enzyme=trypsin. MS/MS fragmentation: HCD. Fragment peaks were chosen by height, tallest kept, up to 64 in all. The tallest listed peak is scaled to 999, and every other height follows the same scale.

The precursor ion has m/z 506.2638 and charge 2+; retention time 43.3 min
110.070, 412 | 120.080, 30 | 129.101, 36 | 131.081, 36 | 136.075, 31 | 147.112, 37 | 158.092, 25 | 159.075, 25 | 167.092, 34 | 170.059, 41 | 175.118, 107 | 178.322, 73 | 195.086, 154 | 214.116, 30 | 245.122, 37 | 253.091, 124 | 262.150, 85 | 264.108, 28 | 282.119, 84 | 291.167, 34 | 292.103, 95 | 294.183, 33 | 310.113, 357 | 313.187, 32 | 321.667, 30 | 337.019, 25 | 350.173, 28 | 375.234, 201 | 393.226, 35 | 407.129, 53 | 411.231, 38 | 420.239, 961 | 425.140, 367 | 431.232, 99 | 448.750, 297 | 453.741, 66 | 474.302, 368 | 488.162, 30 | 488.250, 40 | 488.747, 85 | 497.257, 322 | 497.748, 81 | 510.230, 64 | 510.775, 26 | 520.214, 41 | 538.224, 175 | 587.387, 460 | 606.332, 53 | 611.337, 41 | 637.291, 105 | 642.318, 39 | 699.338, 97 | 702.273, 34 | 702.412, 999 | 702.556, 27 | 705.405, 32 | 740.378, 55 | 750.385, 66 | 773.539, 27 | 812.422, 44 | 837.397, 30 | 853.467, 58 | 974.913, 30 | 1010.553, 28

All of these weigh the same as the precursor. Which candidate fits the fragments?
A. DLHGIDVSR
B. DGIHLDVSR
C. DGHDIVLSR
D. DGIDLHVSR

The answer is C.

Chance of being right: 99%
Peak assignments: 175.118 -> y1 +R, 262.150 -> y2 +S, 375.234 -> y3 +L, 474.302 -> y4 +V, 587.387 -> y5 +I, 702.412 -> y6 +D, 420.239 -> y7++ +H, 448.750 -> y8++ +G, 310.113 -> b3 +DGH, 425.140 -> b4 +D, 538.224 -> b5 +I, 637.291 -> b6 +V, 158.092 -> y1-NH3, 245.122 -> y2-NH3, 411.231 -> y7-H2O++, 292.103 -> b3-H2O, 407.129 -> b4-H2O, 520.214 -> b5-H2O, 282.119 -> a3, 510.230 -> a5, 497.257 -> parent-H2O++, 497.748 -> parent-NH3++, 167.092 -> int(GH-CO), 195.086 -> int(GH), 253.091 -> int(HD), 110.070 -> imm H